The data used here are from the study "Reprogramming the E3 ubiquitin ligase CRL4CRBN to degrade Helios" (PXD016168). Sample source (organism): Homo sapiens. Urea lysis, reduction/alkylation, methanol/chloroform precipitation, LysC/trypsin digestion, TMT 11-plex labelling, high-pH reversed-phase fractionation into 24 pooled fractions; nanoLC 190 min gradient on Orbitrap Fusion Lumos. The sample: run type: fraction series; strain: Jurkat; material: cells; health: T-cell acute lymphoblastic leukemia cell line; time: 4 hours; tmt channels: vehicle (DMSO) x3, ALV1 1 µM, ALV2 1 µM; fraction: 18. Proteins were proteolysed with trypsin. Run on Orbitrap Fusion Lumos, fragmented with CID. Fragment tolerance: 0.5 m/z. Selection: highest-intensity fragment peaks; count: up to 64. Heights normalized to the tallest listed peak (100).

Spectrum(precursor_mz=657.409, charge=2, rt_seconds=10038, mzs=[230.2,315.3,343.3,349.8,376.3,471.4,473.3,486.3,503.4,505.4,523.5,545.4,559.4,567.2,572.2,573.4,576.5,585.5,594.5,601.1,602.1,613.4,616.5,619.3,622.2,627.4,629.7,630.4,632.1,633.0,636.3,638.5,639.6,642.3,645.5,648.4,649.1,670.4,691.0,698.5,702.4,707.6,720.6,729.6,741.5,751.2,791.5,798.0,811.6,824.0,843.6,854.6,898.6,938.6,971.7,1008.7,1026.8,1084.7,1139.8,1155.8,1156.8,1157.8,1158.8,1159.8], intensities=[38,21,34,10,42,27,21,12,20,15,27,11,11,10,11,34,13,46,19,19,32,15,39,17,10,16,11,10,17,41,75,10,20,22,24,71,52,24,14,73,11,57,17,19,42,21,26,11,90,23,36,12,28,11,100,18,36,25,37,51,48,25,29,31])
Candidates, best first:
* (+229.16)-LQNILSQLR 99%
Modifications: a TMT 6/10/11-plex tag on the N-terminus; Matched intensity: 39%; Bond coverage: 8 of 8; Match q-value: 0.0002; Stretches of unproven order: none
Fragment annotation: [(971.7, "y8"), (811.6, "b5"), (698.5, "b4"), (648.4, "precursor-H2O++"), (585.5, "b3"), (616.5, "y5"), (1139.8, "b8"), (843.6, "y7"), (1026.8, "b7"), (343.3, "b1"), (898.6, "b6"), (471.4, "b2"), (315.3, "a1"), (503.4, "y4"), (729.6, "y6"), (1008.7, "b7-H2O"), (486.3, "y8++ or y4-NH3")]